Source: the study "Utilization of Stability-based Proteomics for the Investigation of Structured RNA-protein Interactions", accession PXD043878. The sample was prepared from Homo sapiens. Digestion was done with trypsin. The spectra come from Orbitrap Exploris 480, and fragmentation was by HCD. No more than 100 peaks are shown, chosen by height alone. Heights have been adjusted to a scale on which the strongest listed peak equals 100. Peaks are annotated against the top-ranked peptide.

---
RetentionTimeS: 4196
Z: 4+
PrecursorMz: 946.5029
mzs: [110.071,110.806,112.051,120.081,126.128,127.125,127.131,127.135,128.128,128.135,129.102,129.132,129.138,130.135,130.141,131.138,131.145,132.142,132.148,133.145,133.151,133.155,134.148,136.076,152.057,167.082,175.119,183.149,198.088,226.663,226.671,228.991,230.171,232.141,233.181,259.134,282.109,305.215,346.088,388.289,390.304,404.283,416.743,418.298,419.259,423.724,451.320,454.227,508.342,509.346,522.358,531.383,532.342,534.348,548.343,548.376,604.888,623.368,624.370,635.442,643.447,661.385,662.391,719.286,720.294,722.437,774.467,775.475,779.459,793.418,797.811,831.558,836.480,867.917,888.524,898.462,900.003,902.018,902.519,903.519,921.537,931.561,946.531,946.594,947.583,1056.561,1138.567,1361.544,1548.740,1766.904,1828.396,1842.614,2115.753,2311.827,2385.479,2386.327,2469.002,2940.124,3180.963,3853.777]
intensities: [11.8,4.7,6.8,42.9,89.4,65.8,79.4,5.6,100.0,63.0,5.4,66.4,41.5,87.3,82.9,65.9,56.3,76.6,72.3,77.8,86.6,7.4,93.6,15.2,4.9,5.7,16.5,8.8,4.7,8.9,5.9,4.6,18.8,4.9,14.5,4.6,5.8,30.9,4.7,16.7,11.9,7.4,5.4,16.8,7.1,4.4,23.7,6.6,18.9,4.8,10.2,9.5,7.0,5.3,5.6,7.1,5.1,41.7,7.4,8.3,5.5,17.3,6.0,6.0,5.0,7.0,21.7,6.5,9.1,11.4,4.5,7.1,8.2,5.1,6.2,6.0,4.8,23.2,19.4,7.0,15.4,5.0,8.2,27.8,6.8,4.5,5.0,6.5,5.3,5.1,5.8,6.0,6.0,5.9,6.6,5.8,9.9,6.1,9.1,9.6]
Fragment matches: y1 +K[TMTpro] at 451.320, y2 +G at 508.342, y3 +N[Deamidated] at 623.368, y4 +V at 722.437, y5 +G at 779.459, y6 +G at 836.480, b1 +[TMTpro]-N at 419.259, b2 +I at 532.342, b3 +E at 661.385, b4 +L at 774.467, b5 +F at 921.537, b11²⁺ at 902.018, int. DDD at 346.088, int. K[TMTpro]PI at 643.447, int. PIYDDD at 719.286, immonium F at 120.081, immonium Y at 136.076, cleaved tag at 305.215, reporter ion at 126.128, reporter ion at 127.125, reporter ion at 127.131, reporter ion at 127.135, reporter ion at 128.128, reporter ion at 128.135, reporter ion at 129.132, reporter ion at 129.138, reporter ion at 130.135, reporter ion at 130.141, reporter ion at 131.138, reporter ion at 131.145, reporter ion at 132.142, reporter ion at 132.148, reporter ion at 133.145, reporter ion at 133.151, reporter ion at 133.155, reporter ion at 134.148, y2 M+1 at 509.346, y3 M+1 at 624.370, b3 M+1 at 662.391, int. PIYDDD M+1 at 720.294, b4 M+1 at 775.475, b11²⁺ M+1 at 902.519
Best hit: [TMTpro]-NIELFFSGSAK[TMTpro]PIYDDDPSLEGGVN[Deamidated]GK[TMTpro] (confidence 90%)
Chemical formula: C152[13C]21H267N33[15N]6O54; Theoretical neutral mass: 3781.9872 Da; Cleavages seen: 12 of 26; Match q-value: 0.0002